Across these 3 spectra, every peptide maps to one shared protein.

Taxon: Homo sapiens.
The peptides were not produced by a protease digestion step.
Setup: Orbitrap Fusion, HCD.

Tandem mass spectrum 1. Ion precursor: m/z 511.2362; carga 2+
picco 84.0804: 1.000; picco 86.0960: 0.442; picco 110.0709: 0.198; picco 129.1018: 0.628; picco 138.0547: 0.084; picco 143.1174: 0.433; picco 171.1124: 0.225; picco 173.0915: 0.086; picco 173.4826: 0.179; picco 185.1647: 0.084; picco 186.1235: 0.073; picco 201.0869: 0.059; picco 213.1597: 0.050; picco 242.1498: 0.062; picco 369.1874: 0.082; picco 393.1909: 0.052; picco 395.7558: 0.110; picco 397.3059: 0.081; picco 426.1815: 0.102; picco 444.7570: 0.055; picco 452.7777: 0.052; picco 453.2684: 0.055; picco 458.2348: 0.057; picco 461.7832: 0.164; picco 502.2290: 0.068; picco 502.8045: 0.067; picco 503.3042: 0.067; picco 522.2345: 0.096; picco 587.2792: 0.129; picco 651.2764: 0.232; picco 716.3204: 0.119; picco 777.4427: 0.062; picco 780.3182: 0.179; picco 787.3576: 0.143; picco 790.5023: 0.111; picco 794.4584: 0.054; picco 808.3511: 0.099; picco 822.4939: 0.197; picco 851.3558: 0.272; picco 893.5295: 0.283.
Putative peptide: GLAEEEM(ox)RA (99%)
Peak labels: {"Imm-L/I": 86.0960, "a2": 143.1174, "b2": 171.1124, "b3": 242.1498, "y3": 393.1909, "y7^2+": 426.1815, "y4-64": 458.2348, "prec-18^2+": 502.2290, "y4": 522.2345, "y5-64": 587.2792, "y5": 651.2764, "y6-64": 716.3204, "y6": 780.3182, "y7-64": 787.3576, "y7": 851.3558}
Probable co-eluting peptide: KAALRIHNV (2+, m/z 511.32): y3 369.1874, b7 790.5023, y7 822.4939, y8 893.5295

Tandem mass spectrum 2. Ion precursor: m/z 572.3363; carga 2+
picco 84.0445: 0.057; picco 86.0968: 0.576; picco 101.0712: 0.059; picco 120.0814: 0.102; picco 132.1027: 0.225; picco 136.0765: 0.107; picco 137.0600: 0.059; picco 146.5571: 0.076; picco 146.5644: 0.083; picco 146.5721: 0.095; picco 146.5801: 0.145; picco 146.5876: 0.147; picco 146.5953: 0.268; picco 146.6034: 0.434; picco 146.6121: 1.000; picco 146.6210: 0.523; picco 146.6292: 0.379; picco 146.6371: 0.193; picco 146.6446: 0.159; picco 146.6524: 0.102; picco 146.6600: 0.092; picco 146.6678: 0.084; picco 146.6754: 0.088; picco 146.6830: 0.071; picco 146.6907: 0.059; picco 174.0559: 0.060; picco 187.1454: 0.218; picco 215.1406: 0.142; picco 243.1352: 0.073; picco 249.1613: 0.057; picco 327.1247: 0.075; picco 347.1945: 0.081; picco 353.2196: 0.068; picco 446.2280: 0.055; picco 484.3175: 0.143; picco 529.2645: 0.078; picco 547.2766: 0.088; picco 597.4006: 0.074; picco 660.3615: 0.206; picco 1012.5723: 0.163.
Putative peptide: TLLGVLTQGEL (99%)
Peak labels: {"Imm-E-18": 84.0445, "Imm-L/I": 86.0968, "Imm-Q": 101.0712, "y1": 132.1027, "a2": 187.1454, "b2": 215.1406, "y2-18": 243.1352, "y4": 446.2280, "b5": 484.3175, "y5-18": 529.2645, "y5": 547.2766, "b6": 597.4006, "y6": 660.3615, "b10": 1012.5723}

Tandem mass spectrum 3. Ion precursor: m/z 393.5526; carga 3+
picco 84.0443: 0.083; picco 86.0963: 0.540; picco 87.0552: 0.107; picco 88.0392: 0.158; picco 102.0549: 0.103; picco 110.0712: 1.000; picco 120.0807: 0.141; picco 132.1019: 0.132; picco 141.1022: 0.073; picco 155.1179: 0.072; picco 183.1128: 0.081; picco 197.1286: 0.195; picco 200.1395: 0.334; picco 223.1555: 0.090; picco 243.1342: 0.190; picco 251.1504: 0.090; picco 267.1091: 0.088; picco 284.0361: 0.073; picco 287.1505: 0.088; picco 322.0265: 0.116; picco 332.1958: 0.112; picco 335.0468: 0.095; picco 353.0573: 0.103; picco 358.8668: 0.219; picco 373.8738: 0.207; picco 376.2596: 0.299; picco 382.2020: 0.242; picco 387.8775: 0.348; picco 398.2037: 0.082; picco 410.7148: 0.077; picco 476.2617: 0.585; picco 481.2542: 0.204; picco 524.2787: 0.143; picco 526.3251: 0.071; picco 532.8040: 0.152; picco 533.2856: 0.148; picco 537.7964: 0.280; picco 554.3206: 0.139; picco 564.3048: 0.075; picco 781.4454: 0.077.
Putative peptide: NLFRHLHEI (99%)
Peak labels: {"Imm-E-18": 84.0443, "Imm-L/I": 86.0963, "a1": 87.0552, "Imm-E": 102.0549, "Imm-H": 110.0712, "Imm-F": 120.0807, "y1": 132.1019, "a2": 200.1395, "HL-28 internal": 223.1555, "y2-18": 243.1342, "HL internal": 251.1504, "HE internal": 267.1091, "prec-17^3+": 387.8775, "y3": 398.2037, "y7^2+": 476.2617, "b8^2+": 524.2787, "y8^2+": 532.8040, "LFRH internal": 554.3206, "b6": 781.4454}

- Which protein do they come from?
  GTP-binding protein 2 (GTPBP2, Q9BX10).

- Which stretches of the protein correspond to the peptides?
  GLAEEEMRA (114-122), TLLGVLTQGEL (187-197), NLFRHLHEI (207-215).

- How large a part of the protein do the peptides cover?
  A total of 29 of 602 residues (5%).